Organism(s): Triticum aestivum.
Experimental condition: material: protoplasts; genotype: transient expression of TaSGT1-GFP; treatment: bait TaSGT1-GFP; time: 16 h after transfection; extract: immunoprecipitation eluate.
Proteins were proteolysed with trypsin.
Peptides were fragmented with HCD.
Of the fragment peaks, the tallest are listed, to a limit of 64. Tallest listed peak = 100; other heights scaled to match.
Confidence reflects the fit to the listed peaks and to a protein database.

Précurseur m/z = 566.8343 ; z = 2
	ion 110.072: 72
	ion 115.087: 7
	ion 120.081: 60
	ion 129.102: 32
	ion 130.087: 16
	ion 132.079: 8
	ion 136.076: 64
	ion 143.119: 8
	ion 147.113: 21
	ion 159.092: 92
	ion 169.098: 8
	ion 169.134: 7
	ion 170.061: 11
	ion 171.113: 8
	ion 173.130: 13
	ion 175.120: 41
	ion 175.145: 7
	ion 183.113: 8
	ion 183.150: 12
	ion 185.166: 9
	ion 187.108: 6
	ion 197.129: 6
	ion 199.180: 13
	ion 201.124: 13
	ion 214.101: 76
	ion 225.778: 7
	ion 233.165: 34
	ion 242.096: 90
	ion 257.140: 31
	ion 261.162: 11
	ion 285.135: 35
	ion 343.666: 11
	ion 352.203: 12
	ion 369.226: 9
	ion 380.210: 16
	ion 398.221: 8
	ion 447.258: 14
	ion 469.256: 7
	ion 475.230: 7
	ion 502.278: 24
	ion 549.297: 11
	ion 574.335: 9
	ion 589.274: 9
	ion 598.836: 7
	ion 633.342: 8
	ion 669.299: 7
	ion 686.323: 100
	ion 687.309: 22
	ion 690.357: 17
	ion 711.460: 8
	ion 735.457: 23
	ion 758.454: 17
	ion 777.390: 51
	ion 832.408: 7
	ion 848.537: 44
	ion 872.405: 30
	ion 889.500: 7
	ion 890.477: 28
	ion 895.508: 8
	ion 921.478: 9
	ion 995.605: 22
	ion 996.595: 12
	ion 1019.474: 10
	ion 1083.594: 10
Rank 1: HFLAVPVPPR
Posterior probability: 99%
Mods: none; Monoisotopic mass: 1131.6553 Da; Precursor mass error: -1.1 ppm; Explained intensity: 27%; Bond coverage: 6 of 9; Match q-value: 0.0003; Precursor neutral mass: 1131.654 Da
Matched peaks: imm. H 110.072, imm. F 120.081, y1 175.120, a2 257.140, b2 285.135, y3-NH3 352.203, y3 369.226, b3-H2O 380.210, b3 398.221, b4 469.256, y7 735.457, y8 848.537, y9 995.605